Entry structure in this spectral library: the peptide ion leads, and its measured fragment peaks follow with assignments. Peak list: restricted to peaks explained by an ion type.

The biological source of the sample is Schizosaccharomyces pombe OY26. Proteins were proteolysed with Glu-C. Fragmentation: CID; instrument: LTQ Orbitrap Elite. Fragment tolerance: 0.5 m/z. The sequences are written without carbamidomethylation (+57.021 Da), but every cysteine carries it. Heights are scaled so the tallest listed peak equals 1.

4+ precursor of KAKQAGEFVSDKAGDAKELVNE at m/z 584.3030
<peaks>
262.03,0.28 [y2]
456.27,0.17 [b4 or y4-H2O]
681.31,0.96 [b13²⁺]
688.73,1.00 [y13²⁺]
691.99,0.85 [b20³⁺]
709.54,0.31 [b14²⁺]
713.41,0.22 [b7 or y6-H2O]
731.52,0.16 [y6]
736.43,0.45 [y21³⁺]
738.10,0.75 [y14²⁺]
766.86,0.25 [b15²⁺]
802.56,0.78 [y7 or b16²⁺]
811.78,0.83 [y15²⁺]
866.68,0.14 [b17²⁺]
974.55,0.16 [y9]
</peaks>
Estimated probability: 0.99

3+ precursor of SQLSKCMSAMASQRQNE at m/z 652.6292
<peaks>
215.99,0.10 [b2]
262.03,0.06 [y2]
329.23,0.07 [b3]
372.18,0.07 [y3-H2O]
482.33,0.07 [y8²⁺]
488.21,0.12 [b9-H2O²⁺]
497.32,0.17 [b9²⁺]
544.21,0.05 [b5]
546.27,0.31 [y4]
547.26,0.08 [y4 M+1]
553.90,0.11 [b10-H2O²⁺]
563.23,0.16 [b10²⁺]
589.27,0.20 [b11-H2O²⁺]
598.55,0.33 [b11²⁺]
603.63,0.10 [b16³⁺]
674.31,0.22 [y5]
675.48,0.05 [y5 M+1]
705.89,0.05 [b13²⁺]
744.37,0.31 [y6-NH3]
745.39,0.08 [y6-NH3 M+1]
761.36,0.57 [y6]
762.39,0.15 [y6 M+1]
784.20,0.58 [b14²⁺]
814.44,0.16 [y14²⁺ or y7-H2O]
815.32,0.19 [y7-NH3]
816.42,0.09 [y7-NH3 M+1]
832.37,0.28 [y7]
833.38,0.09 [y7 M+1]
848.38,1.00 [b15²⁺]
871.07,0.21 [y15²⁺]
922.47,0.06 [b8]
963.46,0.07 [y8]
993.49,0.20 [b9]
994.49,0.11 [b9 M+1]
1124.43,0.07 [b10]
1125.43,0.06 [b10 M+1]
</peaks>
Estimated probability: 0.99

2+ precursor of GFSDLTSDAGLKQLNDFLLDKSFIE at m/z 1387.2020
<peaks>
623.25,0.27 [y5]
738.36,0.51 [y6]
851.44,0.41 [y7]
894.58,0.13 [b9]
964.51,0.29 [y8]
1046.55,0.15 [b11-H2O]
1064.51,0.35 [b11]
1077.06,0.10 [y19²⁺]
1111.63,0.34 [y9]
1174.50,0.12 [b12-H2O]
1184.53,0.48 [y21²⁺]
1226.73,0.18 [y10]
1285.58,0.38 [y23²⁺]
1302.66,0.53 [b13-H2O]
1313.98,0.51 [b24²⁺]
1320.57,0.21 [b13]
1321.77,0.14 [b13 M+1]
1340.88,0.24 [y11]
1341.82,0.13 [y11 M+1]
1433.91,0.25 [b14]
1434.91,0.26 [b14 M+1]
1530.76,0.15 [b15-NH3]
1547.71,0.28 [b15]
1564.80,0.13 [y13-NH3]
1662.85,1.00 [b16]
1663.88,0.80 [b16 M+1]
1691.92,0.11 [y14-H2O]
1709.99,0.26 [y14]
1810.02,0.21 [b17]
1811.13,0.12 [b17 M+1]
1823.15,0.11 [y15]
1863.05,0.13 [y16-NH3]
1880.18,0.28 [y16]
1881.22,0.20 [y16 M+1]
1905.99,0.11 [b18-NH3]
1923.08,0.46 [b18]
1924.24,0.44 [b18 M+1]
1951.18,0.68 [y17]
1952.13,0.65 [y17 M+1]
</peaks>
Estimated probability: 0.99

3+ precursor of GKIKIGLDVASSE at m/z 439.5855
<peaks>
130.07,0.06 [y1-H2O]
147.96,0.24 [y1]
186.05,0.05 [b2]
235.21,0.14 [y2]
463.08,0.09 [b9²⁺]
498.44,0.37 [b10²⁺]
532.94,0.66 [b11-H2O²⁺]
542.02,0.69 [b11²⁺]
576.50,0.59 [b12-H2O²⁺]
585.54,1.00 [b12²⁺]
710.46,0.03 [b7]
</peaks>
Estimated probability: 0.99